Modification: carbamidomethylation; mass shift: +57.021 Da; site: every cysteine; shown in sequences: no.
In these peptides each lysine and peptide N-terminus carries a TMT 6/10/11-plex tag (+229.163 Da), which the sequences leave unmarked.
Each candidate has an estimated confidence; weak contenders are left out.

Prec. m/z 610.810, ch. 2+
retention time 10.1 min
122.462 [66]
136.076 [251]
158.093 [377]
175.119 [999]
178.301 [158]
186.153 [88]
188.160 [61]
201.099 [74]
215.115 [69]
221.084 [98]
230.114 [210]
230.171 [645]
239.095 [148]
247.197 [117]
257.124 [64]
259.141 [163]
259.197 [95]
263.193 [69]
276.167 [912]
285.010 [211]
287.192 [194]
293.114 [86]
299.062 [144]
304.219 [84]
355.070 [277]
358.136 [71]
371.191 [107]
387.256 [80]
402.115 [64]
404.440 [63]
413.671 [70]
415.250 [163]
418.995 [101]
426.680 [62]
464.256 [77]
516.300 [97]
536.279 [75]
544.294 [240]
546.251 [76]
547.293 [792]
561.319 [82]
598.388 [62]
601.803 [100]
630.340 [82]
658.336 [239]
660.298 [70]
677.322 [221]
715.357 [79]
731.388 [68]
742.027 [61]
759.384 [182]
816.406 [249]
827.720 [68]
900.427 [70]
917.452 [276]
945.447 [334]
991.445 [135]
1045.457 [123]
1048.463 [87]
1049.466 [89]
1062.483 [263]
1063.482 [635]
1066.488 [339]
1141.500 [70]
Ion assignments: y1+ 175.119, y2+ 276.167, y6+ 677.322, b1+ 287.192, b2+ 415.250, b3+ 544.294, b4+ 658.336, b5+ 759.384, b6+ 816.406, b7+ 945.447, y1-NH3+ 158.093, y2-NH3+ 259.141, y5-NH3+ 546.251, y6-NH3+ 660.298, a1+ 259.197, a2+ 387.256, a3+ 516.300, a4+ 630.340, a5+ 731.388, a7+ 917.452, precursor-H2O++ 601.803, intact tag 230.171
Candidate: GQENTGETR
Confidence in the match: almost certain, 99%
Modified residues: only the fixed ones
Theoretical neutral mass: 1219.5996 Da
Backbone bonds with an ion: 8 of 8
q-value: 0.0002
Organism: Mus musculus
Neutral mass: 1219.605 Da

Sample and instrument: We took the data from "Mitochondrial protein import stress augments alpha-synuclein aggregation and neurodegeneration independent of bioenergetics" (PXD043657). Organism of origin: Mus musculus. Sample conditions: material: spinal cord, Triton X-100 insoluble fraction; extract: 0.5% Triton X-100 insoluble fraction. Digestion protease: trypsin. Mass spectrometer: Orbitrap Fusion Lumos.